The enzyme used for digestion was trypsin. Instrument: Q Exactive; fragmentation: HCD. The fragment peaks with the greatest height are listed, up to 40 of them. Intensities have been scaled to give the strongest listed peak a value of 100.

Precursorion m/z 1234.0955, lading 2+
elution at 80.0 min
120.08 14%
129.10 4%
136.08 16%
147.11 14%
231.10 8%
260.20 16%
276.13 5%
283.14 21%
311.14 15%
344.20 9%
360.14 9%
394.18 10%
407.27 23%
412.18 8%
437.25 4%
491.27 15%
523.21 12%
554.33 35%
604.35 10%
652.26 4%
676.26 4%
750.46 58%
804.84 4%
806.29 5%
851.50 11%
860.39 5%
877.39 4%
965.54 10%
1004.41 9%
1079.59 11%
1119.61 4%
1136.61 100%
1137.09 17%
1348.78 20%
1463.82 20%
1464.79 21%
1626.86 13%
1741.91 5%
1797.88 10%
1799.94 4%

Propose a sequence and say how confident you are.
- FYTEEGNYDLVGNNTPVFFIK: 0.99

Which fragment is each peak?
  147.11 y1
  260.20 y2
  407.27 y3
  554.33 y4
  750.46 y6
  851.50 y7
  965.54 y8
  1079.59 y9
  1136.61 y10
  1348.78 y12
  1626.86 y14
  311.14 b2
  412.18 b3
  1004.41 b8
  129.10 y1-H2O
  394.18 b3-H2O
  523.21 b4-H2O
  652.26 b5-H2O
  283.14 a2
  231.10 int. TE
  344.20 int. PVF
  360.14 int. TEE
  491.27 int. PVFF
  604.35 int. PVFFI
  120.08 imm(F)
  136.08 imm(Y)

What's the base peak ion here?
It is y10 at m/z 1136.61: the last 10 residues (GNNTPVFFIK), charge 1+.